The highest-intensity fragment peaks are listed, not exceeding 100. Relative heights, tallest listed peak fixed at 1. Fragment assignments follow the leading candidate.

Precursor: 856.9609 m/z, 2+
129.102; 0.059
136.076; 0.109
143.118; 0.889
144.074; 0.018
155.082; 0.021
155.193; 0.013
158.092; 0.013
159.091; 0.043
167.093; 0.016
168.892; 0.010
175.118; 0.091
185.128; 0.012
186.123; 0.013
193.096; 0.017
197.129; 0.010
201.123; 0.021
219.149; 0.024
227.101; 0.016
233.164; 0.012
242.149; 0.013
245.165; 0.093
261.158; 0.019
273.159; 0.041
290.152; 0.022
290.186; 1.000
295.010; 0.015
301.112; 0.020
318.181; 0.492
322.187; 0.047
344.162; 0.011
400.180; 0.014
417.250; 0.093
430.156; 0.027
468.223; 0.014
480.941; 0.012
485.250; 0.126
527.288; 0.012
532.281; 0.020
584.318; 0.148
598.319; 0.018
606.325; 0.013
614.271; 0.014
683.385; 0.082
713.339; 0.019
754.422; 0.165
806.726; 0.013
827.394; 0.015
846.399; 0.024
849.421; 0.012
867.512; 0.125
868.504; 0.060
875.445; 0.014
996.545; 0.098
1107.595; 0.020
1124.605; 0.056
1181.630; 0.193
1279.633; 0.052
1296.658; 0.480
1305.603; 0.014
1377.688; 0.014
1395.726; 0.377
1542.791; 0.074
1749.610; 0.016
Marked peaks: y1+ +R = 175.118, y2+ +F = 322.187, y3+ +Y = 485.250, y4+ +V = 584.318, y5+ +V = 683.385, y6+ +A = 754.422, y7+ +I = 867.512, y8+ +E = 996.545, y9+ +Q = 1124.605, y10+ +G = 1181.630, y11+ +D = 1296.658, y12+ +V = 1395.726, y13+ +F = 1542.791, b2+ +[Carbamidomethyl]-LF = 318.181, b3+ +V = 417.250, b4+ +D = 532.281, b7+ +GQE = 846.399, y1-NH3+ = 158.092, y3-NH3+ = 468.223, y11-NH3+ = 1279.633, a1+ = 143.118, a2+ = 290.186, int IA = 185.128, int DGQ = 301.112, int VDGQ = 400.180, int DGQE = 430.156, imm. Y = 136.076
Shortlist:
#1 [Carbamidomethyl]-LFVDGQEIAVVYFR, probability 80%
Observed mass: 1711.907 Da

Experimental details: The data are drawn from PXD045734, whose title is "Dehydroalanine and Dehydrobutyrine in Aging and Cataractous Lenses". The sample comes from Homo sapiens. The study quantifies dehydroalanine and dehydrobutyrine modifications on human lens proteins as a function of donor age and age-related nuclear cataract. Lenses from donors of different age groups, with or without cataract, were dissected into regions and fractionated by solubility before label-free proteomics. Experimental condition: material: lens fiber cells; extract: urea-insoluble fraction; lens region: cortex. Digestion protease: trypsin. The mass spectrometer used was Q Exactive, with HCD as the fragmentation method.